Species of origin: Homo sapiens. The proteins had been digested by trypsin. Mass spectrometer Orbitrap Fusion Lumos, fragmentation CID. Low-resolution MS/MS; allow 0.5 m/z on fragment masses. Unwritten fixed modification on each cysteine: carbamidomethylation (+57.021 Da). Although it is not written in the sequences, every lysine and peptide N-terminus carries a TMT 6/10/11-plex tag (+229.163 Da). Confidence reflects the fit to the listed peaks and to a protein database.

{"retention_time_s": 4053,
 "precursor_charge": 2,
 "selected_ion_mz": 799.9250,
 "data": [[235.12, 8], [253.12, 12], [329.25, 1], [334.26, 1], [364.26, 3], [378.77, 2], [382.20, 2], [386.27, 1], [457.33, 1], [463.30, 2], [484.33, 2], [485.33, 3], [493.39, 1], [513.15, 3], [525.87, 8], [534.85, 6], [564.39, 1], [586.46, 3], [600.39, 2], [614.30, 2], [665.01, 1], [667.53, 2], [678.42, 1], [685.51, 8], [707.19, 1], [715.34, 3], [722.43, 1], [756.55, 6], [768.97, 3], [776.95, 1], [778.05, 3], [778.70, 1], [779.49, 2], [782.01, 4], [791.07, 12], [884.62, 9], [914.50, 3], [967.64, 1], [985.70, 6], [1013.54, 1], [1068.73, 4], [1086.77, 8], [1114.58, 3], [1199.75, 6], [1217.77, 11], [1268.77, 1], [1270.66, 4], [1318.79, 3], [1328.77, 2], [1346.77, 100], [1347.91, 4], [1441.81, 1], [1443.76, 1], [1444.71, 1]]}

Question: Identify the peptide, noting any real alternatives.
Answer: VGVTVAQTTMEPH
Posterior probability: 0.99

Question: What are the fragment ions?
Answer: 235.12 is y2-H2O, 253.12 is y2, 364.26 is y3-H2O, 382.20 is y3, 485.33 is b3, 513.15 is y4, 586.46 is b4, 614.30 is y5, 667.53 is b5-H2O, 685.51 is b5, 715.34 is y6, 756.55 is b6, 791.07 is prec-H2O^2, 884.62 is b7, 914.50 is y8, 967.64 is b8-H2O, 985.70 is b8, 1068.73 is b9-H2O, 1086.77 is b9, 1114.58 is y10, 1199.75 is b10-H2O, 1217.77 is b10, 1270.66 is y12, 1318.79 is a11, 1328.77 is b11-H2O, 1346.77 is b11, 1347.91 is b11 M+1

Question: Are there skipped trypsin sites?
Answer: No.

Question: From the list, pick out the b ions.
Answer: b3, b4, b5, b6, b7, b8, b9, b10 and b11.